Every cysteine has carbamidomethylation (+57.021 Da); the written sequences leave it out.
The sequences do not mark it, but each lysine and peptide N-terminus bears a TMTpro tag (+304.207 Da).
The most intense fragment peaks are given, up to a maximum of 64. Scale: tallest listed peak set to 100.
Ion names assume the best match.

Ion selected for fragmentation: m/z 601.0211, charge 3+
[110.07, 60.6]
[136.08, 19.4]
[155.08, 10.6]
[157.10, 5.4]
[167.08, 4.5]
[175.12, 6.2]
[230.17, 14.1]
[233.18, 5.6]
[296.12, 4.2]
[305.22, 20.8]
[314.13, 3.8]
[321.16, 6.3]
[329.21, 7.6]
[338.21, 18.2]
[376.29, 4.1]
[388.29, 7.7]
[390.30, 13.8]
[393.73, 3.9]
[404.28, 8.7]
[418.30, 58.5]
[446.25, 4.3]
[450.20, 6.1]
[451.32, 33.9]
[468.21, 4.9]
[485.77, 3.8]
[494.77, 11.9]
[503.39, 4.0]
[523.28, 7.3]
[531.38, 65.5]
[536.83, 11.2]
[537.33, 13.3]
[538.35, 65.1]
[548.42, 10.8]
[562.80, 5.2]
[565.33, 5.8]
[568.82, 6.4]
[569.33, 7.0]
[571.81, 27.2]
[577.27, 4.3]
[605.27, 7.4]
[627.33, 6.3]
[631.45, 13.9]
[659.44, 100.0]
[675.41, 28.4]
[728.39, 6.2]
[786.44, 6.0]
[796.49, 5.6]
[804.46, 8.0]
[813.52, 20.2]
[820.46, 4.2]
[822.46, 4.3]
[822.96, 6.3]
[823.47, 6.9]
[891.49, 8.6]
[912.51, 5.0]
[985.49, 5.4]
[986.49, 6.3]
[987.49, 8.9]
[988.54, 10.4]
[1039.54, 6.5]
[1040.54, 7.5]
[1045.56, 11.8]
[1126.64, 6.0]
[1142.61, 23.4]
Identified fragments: 451.32 y1 +K, 538.35 y2 +S, 675.41 y3 +H, 338.21 y3²⁺, 804.46 y4 +E, 891.49 y5 +S, 446.25 y5²⁺, 988.54 y6 +P, 494.77 y6²⁺, 1045.56 y7 +G, 523.28 y7²⁺, 1142.61 y8 +P, 571.81 y8²⁺, 418.30 b1 +L, 531.38 b2 +L, 659.44 b3 +Q, 813.52 b5 +PG, 1126.64 b8 +PSE, 329.21 y3-H2O²⁺, 786.44 y4-H2O, 393.73 y4-H2O²⁺, 485.77 y6-H2O²⁺, 562.80 y8-H2O²⁺, 627.33 y9-NH3²⁺, 796.49 b5-NH3, 390.30 a1, 503.39 a2, 631.45 a3, 155.08 PG internal, 296.12 PSE-H2O internal, 314.13 PSE internal, 468.21 PGPSE internal, 605.27 PGPSEH internal, 110.07 imm(H), 305.22 tag ion
Candidate: LLQPGPSEHSK, high, 99%
Modified residues: only the fixed ones
Formula: C68[13C]14H135N17[15N]4O23
Theoretical neutral mass: 1800.0391 Da
Backbone bonds with an ion: 10 of 10
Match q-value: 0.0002
Organism: Homo sapiens
Measured neutral mass: 1800.041 Da
Residues the ladder does not order: none

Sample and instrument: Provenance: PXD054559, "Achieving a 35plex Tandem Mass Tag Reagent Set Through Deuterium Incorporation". Organism of origin: Homo sapiens. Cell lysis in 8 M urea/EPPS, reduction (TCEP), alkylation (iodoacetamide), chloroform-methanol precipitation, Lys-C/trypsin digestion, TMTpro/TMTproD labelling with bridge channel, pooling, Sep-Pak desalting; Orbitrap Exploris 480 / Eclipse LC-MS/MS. Sample details: material: cells. Cleavage enzyme: trypsin. The technique used to fragment the peptides was HCD.